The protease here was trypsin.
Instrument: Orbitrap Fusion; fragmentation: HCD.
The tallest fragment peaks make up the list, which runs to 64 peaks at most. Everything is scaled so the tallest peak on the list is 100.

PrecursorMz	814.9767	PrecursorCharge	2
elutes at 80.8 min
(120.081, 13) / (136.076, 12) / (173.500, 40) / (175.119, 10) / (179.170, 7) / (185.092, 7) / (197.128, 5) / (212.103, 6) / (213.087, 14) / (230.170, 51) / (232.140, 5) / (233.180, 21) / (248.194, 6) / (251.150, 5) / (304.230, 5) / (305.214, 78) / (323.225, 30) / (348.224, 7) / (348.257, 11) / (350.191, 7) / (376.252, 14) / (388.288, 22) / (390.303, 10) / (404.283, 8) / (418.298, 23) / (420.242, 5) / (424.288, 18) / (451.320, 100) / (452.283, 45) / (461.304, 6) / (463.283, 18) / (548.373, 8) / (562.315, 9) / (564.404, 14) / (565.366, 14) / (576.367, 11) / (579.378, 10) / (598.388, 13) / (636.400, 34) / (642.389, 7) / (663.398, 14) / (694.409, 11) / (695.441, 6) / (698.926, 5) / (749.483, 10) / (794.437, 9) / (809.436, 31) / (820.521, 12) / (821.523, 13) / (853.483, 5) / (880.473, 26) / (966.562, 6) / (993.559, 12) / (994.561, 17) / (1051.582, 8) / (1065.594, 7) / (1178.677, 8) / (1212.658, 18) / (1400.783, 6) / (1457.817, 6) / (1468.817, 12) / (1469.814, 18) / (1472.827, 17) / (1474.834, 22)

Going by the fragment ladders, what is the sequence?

Precursor m/z 814.9767 at 2+ works out to 1627.939 Da neutral mass.

y ladder from the C-terminus, baseline water + proton = 19.018:
y1 451.320: +432.302 = K(+304.21)
y2 579.378: +128.058 = Q
y3 636.400: +57.022 = G
y4 749.483: +113.083 = L/I
y5 820.521: +71.038 = A
How far from the last y ion to MH+? 808.43 = a gap (residues unknown)

In the b series, reading runs from the N-terminus and begins at a proton (1.007):
b1 452.283: +451.276 = F with the terminal +304.21
b2 565.366: +113.083 = L/I
b3 694.409: +129.043 = E
b4 809.436: +115.027 = D
b5 880.473: +71.037 = A
b6 993.559: +113.086 = L/I
Last b -> MH+ - H2O (whole peptide): 617.38 = a gap (residues unknown)

The peptide (+304.21)-FLEDALGQK(+304.21) is the match, with a theoretical mass of 1627.943 Da. These steps cannot tell L from I.

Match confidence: near certain, 99%
Explained peaks:
- 451.320: y1
- 579.378: y2
- 636.400: y3
- 749.483: y4
- 820.521: y5
- 452.283: b1
- 565.366: b2
- 694.409: b3
- 809.436: b4
- 880.473: b5
- 993.559: b6
- 424.288: a1
- 120.081: immonium F
- 305.214: intact tag